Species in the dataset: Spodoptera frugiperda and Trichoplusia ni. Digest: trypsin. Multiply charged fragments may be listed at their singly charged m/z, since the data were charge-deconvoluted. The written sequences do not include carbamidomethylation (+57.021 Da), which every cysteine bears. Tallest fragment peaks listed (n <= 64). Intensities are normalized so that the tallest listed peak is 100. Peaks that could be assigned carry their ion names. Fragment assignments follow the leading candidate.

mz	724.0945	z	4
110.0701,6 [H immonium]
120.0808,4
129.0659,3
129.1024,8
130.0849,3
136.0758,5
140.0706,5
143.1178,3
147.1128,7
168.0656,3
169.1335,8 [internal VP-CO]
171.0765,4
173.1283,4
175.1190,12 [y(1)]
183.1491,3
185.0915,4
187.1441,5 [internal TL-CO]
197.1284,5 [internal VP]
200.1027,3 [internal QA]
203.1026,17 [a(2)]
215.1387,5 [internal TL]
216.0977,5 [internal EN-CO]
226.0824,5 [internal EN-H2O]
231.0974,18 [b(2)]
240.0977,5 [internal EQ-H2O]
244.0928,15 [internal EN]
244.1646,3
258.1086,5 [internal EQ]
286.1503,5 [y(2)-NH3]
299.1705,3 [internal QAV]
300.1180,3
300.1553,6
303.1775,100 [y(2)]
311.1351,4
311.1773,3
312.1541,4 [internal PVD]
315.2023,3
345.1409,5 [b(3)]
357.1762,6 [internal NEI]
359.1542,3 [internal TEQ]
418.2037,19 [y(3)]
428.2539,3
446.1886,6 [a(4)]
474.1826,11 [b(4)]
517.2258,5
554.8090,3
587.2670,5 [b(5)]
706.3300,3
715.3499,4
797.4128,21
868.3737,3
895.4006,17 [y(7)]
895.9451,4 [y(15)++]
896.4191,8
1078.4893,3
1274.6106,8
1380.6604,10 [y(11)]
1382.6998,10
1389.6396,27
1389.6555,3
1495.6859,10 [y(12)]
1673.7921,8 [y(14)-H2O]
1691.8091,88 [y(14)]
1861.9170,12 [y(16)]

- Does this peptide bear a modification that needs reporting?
  Yes. To be listed: deamidation on N23.

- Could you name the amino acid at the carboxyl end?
  Arginine (R)

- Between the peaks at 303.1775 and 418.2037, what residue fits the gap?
  Gap 115.0262: asparagine (N) with deamidation, residue mass 115.0269.

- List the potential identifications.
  {"TENEISTEQAVPVDTLRDPQHDN[Deamidated]QR": "99%"}